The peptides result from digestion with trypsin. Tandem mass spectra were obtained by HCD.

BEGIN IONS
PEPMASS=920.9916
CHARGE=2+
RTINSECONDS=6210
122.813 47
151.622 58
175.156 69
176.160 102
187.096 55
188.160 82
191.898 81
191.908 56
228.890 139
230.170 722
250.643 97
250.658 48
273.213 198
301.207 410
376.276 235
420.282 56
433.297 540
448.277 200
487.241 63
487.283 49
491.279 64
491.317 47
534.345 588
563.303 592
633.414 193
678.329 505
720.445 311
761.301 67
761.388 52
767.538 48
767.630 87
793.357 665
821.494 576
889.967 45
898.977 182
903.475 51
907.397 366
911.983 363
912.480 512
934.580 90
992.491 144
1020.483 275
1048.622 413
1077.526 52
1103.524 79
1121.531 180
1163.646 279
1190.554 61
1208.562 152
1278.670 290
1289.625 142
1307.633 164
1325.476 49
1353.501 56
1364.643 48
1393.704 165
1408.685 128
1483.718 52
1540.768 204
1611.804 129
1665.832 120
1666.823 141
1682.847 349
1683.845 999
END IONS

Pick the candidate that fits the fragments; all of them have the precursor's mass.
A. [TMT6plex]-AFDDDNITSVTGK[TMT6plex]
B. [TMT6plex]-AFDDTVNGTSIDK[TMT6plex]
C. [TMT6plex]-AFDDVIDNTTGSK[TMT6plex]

[TMT6plex]-AFDDDNITSVTGK[TMT6plex], listed as A.

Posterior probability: 99%
Peaks accounted for:
230.170: tag ion
273.213: a1
301.207: b1
376.276: y1
420.282: a2
433.297: y2
448.277: b2
534.345: y3
563.303: b3
633.414: y4
678.329: b4
720.445: y5
793.357: b5
821.494: y6
907.397: b6
911.983: precursor-H2O²⁺
912.480: precursor-NH3²⁺
934.580: y7
992.491: a7
1020.483: b7
1048.622: y8
1103.524: b8-H2O
1121.531: b8
1163.646: y9
1190.554: b9-H2O
1208.562: b9
1278.670: y10
1289.625: b10-H2O
1307.633: b10
1393.704: y11
1408.685: b11
1540.768: y12